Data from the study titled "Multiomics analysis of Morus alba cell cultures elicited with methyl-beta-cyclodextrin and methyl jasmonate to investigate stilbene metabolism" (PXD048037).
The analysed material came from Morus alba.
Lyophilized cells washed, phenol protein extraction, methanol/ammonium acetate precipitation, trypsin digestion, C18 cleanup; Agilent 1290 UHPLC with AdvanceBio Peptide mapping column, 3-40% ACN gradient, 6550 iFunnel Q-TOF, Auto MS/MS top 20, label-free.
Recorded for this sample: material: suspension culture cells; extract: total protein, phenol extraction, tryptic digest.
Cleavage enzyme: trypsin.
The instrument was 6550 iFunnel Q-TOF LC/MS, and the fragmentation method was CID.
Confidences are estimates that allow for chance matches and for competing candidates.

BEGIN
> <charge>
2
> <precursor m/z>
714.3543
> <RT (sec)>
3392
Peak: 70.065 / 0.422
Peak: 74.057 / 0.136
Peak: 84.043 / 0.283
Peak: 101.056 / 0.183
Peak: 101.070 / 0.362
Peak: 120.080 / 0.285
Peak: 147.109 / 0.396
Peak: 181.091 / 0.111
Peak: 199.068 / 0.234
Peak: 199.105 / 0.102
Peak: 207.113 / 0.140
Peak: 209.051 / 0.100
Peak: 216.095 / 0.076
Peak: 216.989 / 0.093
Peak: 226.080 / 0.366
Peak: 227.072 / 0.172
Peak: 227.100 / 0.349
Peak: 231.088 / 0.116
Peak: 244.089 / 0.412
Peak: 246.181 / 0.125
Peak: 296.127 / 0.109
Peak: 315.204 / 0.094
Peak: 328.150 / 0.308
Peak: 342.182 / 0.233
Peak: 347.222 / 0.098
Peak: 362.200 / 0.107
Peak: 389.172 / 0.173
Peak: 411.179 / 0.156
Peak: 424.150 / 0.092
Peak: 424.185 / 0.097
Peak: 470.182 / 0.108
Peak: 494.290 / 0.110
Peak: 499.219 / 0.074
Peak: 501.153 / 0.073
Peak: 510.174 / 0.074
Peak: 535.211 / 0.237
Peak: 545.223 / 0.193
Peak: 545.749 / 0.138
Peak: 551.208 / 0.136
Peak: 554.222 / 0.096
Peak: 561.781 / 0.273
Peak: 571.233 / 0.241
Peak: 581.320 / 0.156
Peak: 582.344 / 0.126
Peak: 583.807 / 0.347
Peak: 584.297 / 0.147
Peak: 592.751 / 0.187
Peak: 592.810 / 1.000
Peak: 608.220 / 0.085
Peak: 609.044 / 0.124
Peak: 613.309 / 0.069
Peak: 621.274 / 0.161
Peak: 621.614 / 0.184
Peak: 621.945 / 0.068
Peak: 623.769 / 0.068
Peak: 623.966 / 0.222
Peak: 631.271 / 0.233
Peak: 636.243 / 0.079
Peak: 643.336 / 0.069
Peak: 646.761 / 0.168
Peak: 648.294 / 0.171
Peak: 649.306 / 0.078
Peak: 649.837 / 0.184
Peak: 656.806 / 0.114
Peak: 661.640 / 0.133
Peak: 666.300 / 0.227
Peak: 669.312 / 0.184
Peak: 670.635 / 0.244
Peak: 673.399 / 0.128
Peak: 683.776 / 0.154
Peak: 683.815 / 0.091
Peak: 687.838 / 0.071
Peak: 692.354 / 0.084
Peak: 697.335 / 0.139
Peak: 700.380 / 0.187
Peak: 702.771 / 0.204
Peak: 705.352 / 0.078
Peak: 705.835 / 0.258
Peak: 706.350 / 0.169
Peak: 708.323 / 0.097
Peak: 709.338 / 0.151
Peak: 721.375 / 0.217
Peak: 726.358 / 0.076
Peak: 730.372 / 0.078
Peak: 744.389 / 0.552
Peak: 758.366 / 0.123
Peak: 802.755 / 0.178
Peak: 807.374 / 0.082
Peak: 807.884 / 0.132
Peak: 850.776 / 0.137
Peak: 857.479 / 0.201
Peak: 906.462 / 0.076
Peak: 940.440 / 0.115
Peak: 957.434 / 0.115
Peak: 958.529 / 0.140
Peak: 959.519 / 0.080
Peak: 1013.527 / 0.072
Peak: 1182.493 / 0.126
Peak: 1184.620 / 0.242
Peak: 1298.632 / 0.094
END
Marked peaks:
- 246.181: y2
- 347.222: y3
- 494.290: y4
- 581.320: y5
- 744.389: y6
- 857.479: y7
- 958.529: y8
- 1184.620: y10
- 592.810: y10(2+)
- 1298.632: y11
- 649.837: y11(2+)
- 244.089: b2
- 470.182: b4
- 571.233: b5
- 583.807: y10-H2O(2+)
- 584.297: y10-NH3(2+)
- 226.080: b2-H2O
- 666.300: b6-H2O
- 216.095: a2
- 705.352: p-H2O(2+)
- 705.835: p-NH3(2+)
- 328.150: int(PET)
- 499.219: int(YSFT)
- 70.065: immonium P
- 84.043: immonium E-H2O
- 120.080: immonium F
Match: ENPETIYSFTVK - high
PTMs: none; Explained intensity: 38%; Bonds covered: 9 of 11; Protein match: Glutathione peroxidase (L484_024291, W9QS90); Position in protein: 9-20; Observed mass: 1426.694 Da